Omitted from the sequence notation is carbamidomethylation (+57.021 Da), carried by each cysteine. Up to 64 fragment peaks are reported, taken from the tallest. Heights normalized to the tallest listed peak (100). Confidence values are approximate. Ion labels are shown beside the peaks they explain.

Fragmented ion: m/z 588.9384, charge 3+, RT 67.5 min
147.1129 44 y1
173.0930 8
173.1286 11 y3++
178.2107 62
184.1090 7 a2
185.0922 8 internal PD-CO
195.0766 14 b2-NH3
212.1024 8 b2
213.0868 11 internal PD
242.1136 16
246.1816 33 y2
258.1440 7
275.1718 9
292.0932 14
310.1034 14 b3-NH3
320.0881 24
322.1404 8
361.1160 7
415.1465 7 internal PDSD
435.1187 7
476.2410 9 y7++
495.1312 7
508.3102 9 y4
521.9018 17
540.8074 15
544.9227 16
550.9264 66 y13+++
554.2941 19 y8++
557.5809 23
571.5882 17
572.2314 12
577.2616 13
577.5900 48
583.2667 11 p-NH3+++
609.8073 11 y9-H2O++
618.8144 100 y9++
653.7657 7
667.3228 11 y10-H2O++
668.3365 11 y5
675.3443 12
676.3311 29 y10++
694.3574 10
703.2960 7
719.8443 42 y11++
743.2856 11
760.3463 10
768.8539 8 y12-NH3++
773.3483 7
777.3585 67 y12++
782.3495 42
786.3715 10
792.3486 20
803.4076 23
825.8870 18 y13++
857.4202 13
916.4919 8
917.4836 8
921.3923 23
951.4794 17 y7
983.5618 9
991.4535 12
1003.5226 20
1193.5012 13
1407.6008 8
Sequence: NPDSDERPWCYVVK (99%)
PTMs: only the fixed ones; Chemical formula: C77H113N21O25S; Matched intensity: 49%; Measured neutral mass: 1763.793 Da; Stretches of unproven order: P8-W9

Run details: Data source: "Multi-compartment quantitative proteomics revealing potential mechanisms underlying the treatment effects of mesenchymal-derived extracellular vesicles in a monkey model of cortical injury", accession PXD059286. Sample species: Macaca mulatta. Sample conditions: material: depleted plasma; health: cortical injury of primary motor cortex; time: 14 days after injury (before second infusion). Digestion was done with trypsin. Instrument = Orbitrap Fusion Lumos; fragmentation = HCD.